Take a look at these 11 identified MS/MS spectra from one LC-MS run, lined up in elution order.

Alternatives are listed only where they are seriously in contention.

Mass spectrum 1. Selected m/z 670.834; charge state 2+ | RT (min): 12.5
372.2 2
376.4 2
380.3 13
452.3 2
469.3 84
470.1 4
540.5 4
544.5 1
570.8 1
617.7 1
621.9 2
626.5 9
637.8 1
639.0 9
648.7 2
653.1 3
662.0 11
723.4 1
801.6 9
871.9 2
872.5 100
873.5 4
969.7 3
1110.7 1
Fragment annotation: 372.2 y4, 469.3 y5, 470.1 y5 M+1, 540.5 y6, 544.5 b3, 662.0 p-H2O^2, 801.6 b5, 872.5 b6, 873.5 b6 M+1, 969.7 b7
Interpretation: [TMT6plex]-DQAQEAPPGQA [probable]
From protein: Dipeptidyl peptidase 3 (Dpp3, Q3THP1)

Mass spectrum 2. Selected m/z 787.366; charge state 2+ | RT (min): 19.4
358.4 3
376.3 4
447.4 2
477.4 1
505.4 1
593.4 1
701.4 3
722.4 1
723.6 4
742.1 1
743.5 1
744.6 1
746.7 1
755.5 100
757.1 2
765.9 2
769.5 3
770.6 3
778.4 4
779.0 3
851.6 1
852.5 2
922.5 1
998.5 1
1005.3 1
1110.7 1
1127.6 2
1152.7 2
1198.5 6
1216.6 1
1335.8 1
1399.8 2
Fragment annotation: 358.4 b1, 723.6 b4, 778.4 p-H2O^2, 1198.5 y10-H2O, 1399.8 b10
Interpretation: [TMT6plex]-QFM[Oxidation]AC[Carbamidomethyl]TQASER [probable]
From protein: DCN1-like protein 2 (Dcun1d2, Q8BZJ7)

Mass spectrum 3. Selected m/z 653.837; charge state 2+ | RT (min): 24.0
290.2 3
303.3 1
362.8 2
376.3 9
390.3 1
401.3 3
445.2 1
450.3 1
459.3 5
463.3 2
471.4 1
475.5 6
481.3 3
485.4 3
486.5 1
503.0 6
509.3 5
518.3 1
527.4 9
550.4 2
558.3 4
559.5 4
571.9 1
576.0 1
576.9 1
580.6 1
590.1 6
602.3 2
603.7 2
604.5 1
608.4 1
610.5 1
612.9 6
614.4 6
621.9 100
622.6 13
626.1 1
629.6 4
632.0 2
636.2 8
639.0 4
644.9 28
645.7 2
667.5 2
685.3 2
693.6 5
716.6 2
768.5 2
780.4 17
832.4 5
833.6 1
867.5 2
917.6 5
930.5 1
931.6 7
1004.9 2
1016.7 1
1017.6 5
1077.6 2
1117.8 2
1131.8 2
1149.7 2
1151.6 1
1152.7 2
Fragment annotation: 376.3 y1, 459.3 y6^2, 475.5 y2, 503.0 y7^2, 509.3 b4-H2O, 527.4 b4, 559.5 y8^2, 614.4 b5, 622.6 y3, 644.9 p-H2O^2, 667.5 b6-H2O, 693.6 y4, 780.4 y5, 832.4 b7, 833.6 b7 M+1, 917.6 y6, 931.6 b8
Interpretation: [Acetyl]-M[Oxidation]LSHSAM[Oxidation]VK[TMT6plex] [confident]
From protein: Myozenin-2 (Myoz2, Q9JJW5)

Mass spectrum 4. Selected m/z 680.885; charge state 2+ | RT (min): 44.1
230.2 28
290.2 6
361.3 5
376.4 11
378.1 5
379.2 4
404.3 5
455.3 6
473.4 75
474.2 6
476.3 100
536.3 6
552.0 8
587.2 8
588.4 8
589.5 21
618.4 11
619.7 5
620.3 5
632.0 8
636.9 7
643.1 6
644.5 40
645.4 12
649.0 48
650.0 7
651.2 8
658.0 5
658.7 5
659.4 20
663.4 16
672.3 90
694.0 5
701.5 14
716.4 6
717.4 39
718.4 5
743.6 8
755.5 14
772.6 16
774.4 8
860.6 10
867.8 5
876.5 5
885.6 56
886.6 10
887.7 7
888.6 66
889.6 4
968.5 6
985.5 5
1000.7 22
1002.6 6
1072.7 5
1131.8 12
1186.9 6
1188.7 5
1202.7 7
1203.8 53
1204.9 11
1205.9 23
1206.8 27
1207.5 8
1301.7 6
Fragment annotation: 361.3 b1, 376.4 y1, 455.3 y2-H2O, 473.4 y2, 476.3 b2, 589.5 b3, 644.5 y4, 645.4 y4 M+1, 672.3 p-H2O^2, 717.4 b4, 718.4 b4 M+1, 755.5 y5-NH3, 772.6 y5, 774.4 b5, 860.6 a6, 885.6 y6, 886.6 y6 M+1, 888.6 b6, 889.6 b6 M+1, 968.5 b7-NH3, 985.5 b7, 1000.7 y7
Interpretation: [TMT6plex]-MDLQGNPK[TMT6plex] [confident]
From protein: Myosin-binding protein H-like (Mybphl, Q5FW53)

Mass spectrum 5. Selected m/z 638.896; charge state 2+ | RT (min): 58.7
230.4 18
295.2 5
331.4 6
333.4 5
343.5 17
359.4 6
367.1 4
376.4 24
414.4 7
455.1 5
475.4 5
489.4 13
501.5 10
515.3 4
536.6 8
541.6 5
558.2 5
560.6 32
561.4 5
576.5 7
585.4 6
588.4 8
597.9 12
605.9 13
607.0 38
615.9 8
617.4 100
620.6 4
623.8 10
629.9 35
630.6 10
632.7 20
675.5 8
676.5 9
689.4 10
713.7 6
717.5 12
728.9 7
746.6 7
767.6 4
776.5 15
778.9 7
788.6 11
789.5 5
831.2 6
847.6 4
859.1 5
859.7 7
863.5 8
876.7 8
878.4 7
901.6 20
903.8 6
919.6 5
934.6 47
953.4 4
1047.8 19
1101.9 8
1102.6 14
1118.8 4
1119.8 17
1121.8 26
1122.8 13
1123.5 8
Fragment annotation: 343.5 b1, 359.4 y1-NH3, 376.4 y1, 489.4 y2, 501.5 b3, 560.6 y3, 561.4 y3 M+1, 588.4 b4, 629.9 p-H2O^2, 689.4 y4, 717.5 b5, 776.5 y5, 788.6 b6, 789.5 b6 M+1, 847.6 y6, 901.6 b7, 934.6 y7
Interpretation: [TMT6plex]-ISASEALK[TMT6plex] [confident]
From protein: Myosin light chain kinase family member 4 (Mylk4, Q5SUV5)

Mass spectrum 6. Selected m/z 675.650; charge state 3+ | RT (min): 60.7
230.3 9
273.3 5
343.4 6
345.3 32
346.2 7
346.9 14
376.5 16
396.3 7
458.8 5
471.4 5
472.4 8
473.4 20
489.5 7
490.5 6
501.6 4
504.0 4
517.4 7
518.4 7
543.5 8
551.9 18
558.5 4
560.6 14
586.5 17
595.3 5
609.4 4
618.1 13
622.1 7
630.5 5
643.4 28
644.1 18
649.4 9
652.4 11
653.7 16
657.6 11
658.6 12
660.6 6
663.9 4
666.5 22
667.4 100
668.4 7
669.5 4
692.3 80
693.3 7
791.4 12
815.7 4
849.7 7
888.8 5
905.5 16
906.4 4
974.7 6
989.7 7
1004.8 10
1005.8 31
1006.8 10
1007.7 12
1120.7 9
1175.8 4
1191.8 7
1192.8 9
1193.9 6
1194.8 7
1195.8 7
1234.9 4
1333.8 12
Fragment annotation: 346.9 y6^2 or y3, 396.3 y7^2, 543.5 b3, 551.9 b8-H2O^2, 595.3 y5, 618.1 b9^2, 658.6 b10-H2O^2, 667.4 b10^2, 692.3 y6, 693.3 y6 M+1, 791.4 y7, 905.5 y8, 906.4 y8 M+1, 1007.7 b7, 1120.7 b8, 1333.8 b10
Interpretation: [TMT6plex]-EALC[Carbamidomethyl]GC[Carbamidomethyl]SLNVPTM[Oxidation]DGR [probable]
From protein: DnaJ homolog subfamily B member 4 (Dnajb4, Q9D832)

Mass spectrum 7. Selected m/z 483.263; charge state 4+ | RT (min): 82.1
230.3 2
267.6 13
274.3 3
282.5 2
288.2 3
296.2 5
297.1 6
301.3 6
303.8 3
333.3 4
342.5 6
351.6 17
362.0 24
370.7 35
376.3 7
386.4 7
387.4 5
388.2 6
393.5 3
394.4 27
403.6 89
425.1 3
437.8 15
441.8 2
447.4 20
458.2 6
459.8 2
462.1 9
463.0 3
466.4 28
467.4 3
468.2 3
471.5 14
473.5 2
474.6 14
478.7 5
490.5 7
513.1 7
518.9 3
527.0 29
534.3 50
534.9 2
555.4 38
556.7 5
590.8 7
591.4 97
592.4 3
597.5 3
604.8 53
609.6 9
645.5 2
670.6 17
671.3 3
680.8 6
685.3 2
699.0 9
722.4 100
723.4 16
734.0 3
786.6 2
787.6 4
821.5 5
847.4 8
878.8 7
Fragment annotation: 274.3 y2, 351.6 b7^3, 362.0 y6^2, 370.7 b8^3, 403.6 b9^3, 447.4 b10^3, 466.4 b11^3, 471.5 a2, 527.0 b7^2, 534.3 y4, 555.4 b8^2, 591.4 y5, 592.4 y5 M+1, 604.8 b9^2, 609.6 y11^2, 670.6 b10^2, 699.0 b11^2, 722.4 y6, 723.4 y6 M+1, 821.5 y7
Interpretation: [TMT6plex]-IRVDAMHGVMGPYVR [confident]
From protein: Phosphoglucomutase-like protein 5 (Pgm5, Q8BZF8)

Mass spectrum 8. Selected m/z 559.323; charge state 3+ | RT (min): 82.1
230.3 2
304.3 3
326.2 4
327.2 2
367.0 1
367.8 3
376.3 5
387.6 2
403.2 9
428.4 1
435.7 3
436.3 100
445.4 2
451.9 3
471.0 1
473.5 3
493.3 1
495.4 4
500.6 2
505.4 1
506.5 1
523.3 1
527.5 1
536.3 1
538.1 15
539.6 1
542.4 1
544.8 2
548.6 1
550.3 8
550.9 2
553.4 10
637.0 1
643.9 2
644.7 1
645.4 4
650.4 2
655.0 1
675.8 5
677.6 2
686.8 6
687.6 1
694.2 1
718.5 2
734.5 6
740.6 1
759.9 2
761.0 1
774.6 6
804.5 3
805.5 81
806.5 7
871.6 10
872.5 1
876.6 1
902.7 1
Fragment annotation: 367.8 b6^2, 376.3 y1, 403.2 b7^2, 436.3 y6^2, 451.9 b8^2, 553.4 p-H2O^3, 650.4 y12^2, 734.5 b6, 774.6 y5, 805.5 b7, 806.5 b7 M+1, 871.6 y6, 872.5 y6 M+1
Interpretation: [TMT6plex]-FASAAGAPPPGFK[TMT6plex] [confident]
From protein: Store-operated calcium entry-associated regulatory factor (Saraf, Q8R3Q0)

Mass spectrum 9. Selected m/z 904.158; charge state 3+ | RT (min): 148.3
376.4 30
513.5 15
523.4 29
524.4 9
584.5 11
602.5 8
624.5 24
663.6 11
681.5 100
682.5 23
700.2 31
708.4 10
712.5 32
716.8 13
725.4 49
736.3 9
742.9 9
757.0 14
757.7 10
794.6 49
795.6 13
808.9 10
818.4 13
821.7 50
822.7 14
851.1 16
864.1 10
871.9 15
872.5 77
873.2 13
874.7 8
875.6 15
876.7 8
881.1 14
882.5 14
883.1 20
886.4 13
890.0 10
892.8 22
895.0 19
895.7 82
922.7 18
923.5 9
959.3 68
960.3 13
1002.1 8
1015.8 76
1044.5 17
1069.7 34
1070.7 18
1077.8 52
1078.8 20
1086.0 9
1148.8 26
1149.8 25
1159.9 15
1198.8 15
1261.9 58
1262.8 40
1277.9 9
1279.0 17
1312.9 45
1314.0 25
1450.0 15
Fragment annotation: 376.4 y1, 513.5 b3, 523.4 y2, 524.4 y2 M+1, 584.5 b4, 624.5 y3, 663.6 y4-H2O, 681.5 y4, 682.5 y4 M+1, 700.2 b11^2, 712.5 b5, 725.4 y10^2, 757.0 b12^2, 794.6 y5, 795.6 y5 M+1, 821.7 b13^2, 875.6 b6, 876.7 b6 M+1, 895.0 b14^2, 922.7 y6, 923.5 y6 M+1, 959.3 b15^2, 1015.8 b16^2, 1044.5 b17^2, 1069.7 y7, 1070.7 y7 M+1, 1077.8 b8, 1078.8 b8 M+1, 1148.8 b9, 1198.8 y8, 1261.9 b10, 1262.8 b10 M+1, 1312.9 y9, 1314.0 y9 M+1, 1450.0 y10
Interpretation: [TMT6plex]-VALAQYSDALHNEFQLGTFK[TMT6plex] [confident]

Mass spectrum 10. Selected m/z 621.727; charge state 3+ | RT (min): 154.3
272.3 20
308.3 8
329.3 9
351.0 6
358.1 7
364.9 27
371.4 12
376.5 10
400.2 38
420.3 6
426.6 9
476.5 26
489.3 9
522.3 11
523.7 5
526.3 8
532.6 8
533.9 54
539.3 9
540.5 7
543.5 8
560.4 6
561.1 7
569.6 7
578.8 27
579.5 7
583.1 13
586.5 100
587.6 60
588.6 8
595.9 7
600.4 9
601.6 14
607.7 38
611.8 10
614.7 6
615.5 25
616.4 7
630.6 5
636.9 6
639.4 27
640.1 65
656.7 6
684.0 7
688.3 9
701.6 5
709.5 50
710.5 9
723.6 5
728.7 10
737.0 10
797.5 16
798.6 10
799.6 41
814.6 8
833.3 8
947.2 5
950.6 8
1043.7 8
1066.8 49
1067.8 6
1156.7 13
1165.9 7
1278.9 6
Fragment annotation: 329.3 b1, 376.5 y1, 489.3 y2, 526.3 y8-H2O^2, 539.3 b3, 583.1 b10^2, 586.5 y3, 639.4 b11^2, 688.3 b12^2, 723.6 b5, 797.5 y5-NH3, 798.6 y5-NH3 M+1, 814.6 y5, 950.6 b8
Interpretation: [TMT6plex]-VPLPSAGVVDIPIK[TMT6plex] [confident]
From protein: Pseudouridylate synthase RPUSD4, mitochondrial (Rpusd4, Q9CWX4)

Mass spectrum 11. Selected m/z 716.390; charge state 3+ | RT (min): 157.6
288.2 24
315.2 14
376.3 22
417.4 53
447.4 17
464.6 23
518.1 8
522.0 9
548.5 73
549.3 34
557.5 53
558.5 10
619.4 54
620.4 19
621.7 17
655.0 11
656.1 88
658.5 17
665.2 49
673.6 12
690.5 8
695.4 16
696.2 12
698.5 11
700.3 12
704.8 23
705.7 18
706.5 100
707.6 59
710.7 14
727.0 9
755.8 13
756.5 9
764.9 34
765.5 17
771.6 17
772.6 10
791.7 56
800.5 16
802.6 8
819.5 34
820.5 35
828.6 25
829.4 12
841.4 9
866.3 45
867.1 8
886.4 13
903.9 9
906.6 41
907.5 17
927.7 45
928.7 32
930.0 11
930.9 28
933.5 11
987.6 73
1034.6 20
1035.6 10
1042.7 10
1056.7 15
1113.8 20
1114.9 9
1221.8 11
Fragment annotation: 288.2 y2, 417.4 y3, 518.1 y9^2, 548.5 y4, 549.3 y4 M+1, 557.5 b9^2, 619.4 y5, 620.4 y5 M+1, 621.7 b10^2, 656.1 b11-H2O^2, 658.5 b4, 665.2 b11^2, 706.5 y6, 707.6 y6 M+1, 710.7 p-H2O^3, 764.9 b13^2, 771.6 b5, 772.6 b5 M+1, 791.7 b14-H2O^2, 800.5 b14^2, 819.5 y7, 828.6 b6, 829.4 b6 M+1, 866.3 b15^2, 906.6 y8, 907.5 y8 M+1, 927.7 b7, 928.7 b7 M+1, 930.9 b16^2, 1034.6 y9, 1035.6 y9 M+1, 1042.7 b8, 1113.8 b9, 1114.9 b9 M+1
Interpretation: [TMT6plex]-VLSELGVDAQSLSAMEIR [confident]
From protein: Isoleucine--tRNA ligase, mitochondrial (Iars2, Q8BIJ6)

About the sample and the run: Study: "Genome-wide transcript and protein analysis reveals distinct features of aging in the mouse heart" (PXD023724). Sample species: Mus musculus. Experimental condition: strain: Diversity Outbred; material: heart; mixed in run: 10 mice of ages 6, 12 and 18 months, both sexes. enzyme=trypsin. Spectra were recorded on Orbitrap Fusion using CID fragmentation. Low-resolution MS/MS; allow 0.5 m/z on fragment masses.